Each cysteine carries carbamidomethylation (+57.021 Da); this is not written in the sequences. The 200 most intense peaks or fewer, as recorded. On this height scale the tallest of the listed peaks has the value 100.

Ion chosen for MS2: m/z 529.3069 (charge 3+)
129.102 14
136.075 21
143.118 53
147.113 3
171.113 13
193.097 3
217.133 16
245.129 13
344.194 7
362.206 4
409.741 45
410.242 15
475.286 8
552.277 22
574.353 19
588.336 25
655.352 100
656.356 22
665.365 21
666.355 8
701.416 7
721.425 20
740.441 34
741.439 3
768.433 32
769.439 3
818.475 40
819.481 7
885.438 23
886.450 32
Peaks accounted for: 147.11 y1 | 362.21 y3 | 475.29 y4 | 574.35 y5 | 721.43 y6 | 818.48 y7 | 409.74 y7 2+ | 655.35 b7 | 768.43 b8 | 129.10 y1-H2O | 344.19 y3-H2O | 740.44 a8 | 143.12 internal-GI-CO | 171.11 internal-GI | 217.13 internal-PF-CO | 245.13 internal-PF | 410.24 y7 2+ 13C | 656.36 b7 13C | 741.44 a8 13C | 769.44 b8 13C | 819.48 y7 13C
Putative IDs:
1) ARLDAAGIPFVINTK, 99%
Modified residues: none | Molecular formula: C72H120N20O20 | Theoretical neutral mass: 1584.8988 Da | Mass error: +0.1 ppm | Backbone bonds with an ion: 7 of 14 | Source protein: Histidine--tRNA ligase (hisS, Q88PJ6) | Order not shown by the fragments: A1-G7, N13-T14

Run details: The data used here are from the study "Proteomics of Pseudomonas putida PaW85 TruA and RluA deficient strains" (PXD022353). The sample was prepared from Pseudomonas putida KT2440. The sample: strain: PaW85 (KT2440 isogenic); material: whole cells; genotype: rluA deletion; medium: M9 glucose + casamino acids; time: mid-log phase. Protease: trypsin. What were the spectra measured on? LTQ Orbitrap XL.